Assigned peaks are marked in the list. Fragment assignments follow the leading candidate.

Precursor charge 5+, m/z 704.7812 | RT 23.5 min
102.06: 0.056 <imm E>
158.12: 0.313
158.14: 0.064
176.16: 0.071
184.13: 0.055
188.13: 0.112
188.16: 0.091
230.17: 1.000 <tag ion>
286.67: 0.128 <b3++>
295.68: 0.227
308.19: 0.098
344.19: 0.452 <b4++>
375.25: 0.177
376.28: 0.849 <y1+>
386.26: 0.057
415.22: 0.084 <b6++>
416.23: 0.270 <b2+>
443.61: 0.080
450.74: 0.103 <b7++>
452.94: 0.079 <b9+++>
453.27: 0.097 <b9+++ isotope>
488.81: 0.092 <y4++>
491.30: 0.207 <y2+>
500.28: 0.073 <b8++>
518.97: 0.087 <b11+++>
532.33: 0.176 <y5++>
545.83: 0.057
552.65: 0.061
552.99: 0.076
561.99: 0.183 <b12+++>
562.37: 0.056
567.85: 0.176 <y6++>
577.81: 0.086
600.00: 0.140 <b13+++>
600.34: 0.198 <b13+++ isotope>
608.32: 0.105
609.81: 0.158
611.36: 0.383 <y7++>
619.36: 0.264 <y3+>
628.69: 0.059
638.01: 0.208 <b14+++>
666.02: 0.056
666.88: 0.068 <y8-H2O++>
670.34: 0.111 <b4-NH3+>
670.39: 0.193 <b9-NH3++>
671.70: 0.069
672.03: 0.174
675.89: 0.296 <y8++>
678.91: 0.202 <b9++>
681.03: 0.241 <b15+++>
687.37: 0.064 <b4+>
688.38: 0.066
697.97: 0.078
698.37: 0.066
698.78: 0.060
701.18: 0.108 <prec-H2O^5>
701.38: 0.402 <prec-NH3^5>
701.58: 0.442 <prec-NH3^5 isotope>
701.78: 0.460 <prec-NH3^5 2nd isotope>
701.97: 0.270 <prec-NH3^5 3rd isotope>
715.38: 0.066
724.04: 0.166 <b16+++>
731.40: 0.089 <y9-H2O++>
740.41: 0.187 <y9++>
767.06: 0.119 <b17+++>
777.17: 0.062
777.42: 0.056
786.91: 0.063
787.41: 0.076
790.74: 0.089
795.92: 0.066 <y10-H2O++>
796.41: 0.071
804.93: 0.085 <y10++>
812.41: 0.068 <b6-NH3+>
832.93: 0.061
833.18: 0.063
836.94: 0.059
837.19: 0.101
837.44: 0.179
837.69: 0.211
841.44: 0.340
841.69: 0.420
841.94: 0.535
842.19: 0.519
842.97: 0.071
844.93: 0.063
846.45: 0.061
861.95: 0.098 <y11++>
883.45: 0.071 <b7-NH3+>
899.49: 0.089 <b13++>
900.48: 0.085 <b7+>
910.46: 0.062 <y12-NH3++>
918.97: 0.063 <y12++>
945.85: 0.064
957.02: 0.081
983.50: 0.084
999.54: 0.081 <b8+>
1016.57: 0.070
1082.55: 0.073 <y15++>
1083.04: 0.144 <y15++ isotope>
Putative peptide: (tmt)-ADRDAAAVK(tmt)PTENNEEESASK(tmt)QDK(tmt) - 99%
Intensity explained: 62%
Cleavages seen: 20 of 23
Residues whose order the peaks leave open: A1-D2, P10-T11

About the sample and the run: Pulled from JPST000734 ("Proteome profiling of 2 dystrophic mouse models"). Organism(s): Mus musculus. The sample: strain: C57BL/6 background; material: tibialis anterior muscle; health: mixed: healthy and Duchenne muscular dystrophy models; multiplexed genotypes: wild type, mdx, mdx52 (3 mice each); fraction: IEF fraction 47. Digested with trypsin. MS2 spectra: HCD, acquired on Q Exactive.